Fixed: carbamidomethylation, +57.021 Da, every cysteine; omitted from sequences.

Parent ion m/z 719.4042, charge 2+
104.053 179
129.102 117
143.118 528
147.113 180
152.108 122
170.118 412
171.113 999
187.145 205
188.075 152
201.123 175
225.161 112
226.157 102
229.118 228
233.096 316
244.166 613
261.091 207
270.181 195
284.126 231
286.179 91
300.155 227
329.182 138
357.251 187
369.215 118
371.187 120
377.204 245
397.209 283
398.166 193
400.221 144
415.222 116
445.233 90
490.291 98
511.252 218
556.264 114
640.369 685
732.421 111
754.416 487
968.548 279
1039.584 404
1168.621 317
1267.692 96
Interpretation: VAVEAK(+86.04)NPADLPK
Reliability: highly likely, 90%
Chemical formula: C64H108N16O21; Calculated monoisotopic mass: 1436.7875 Da; Precursor mass error: +4.4 ppm; Share of listed intensity explained: 71%; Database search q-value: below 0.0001; Source protein: Elongation factor 2 (Eef2, P58252); Species: Mus musculus; Residues the ladder does not order: V1-A2, P8-D10
Peaks accounted for:
129.102 y1-H2O
143.118 a2
147.113 y1
171.113 b2
201.123 internal VE-CO
226.157 y2-H2O
229.118 internal VE
244.166 y2
270.181 b3
284.126 internal PAD
286.179 internal AK(+86.04)
300.155 internal AVE
329.182 internal K(+86.04)N
357.251 y3
397.209 internal PADL
398.166 internal NPAD
400.221 internal AK(+86.04)N
415.222 internal EAK(+86.04)
640.369 y6
754.416 y7
968.548 y8
1039.584 y9
1168.621 y10
1267.692 y11

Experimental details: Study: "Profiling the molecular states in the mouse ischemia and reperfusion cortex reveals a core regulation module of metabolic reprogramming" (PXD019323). Derived from Mus musculus. The peptides come from proteins digested with trypsin. The instrument was Q Exactive Plus, and the fragmentation method was HCD.